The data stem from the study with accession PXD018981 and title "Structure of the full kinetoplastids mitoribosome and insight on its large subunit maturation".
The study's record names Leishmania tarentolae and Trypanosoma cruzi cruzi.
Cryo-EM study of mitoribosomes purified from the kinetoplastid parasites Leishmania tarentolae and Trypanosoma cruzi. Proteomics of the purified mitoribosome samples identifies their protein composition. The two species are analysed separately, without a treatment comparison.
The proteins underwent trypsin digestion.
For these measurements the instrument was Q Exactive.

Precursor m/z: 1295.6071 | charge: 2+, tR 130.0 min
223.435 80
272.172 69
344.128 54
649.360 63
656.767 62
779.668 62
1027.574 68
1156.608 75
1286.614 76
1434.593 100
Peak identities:
mz,ion
272.172,y2 +PR
1027.574,y8
1156.608,y9 +E
1434.593,b14
344.128,b3-H2O
1286.614,prec-H2O++
Assignment: MTEMAAAAADAERDEKGFFYLPR - uncertain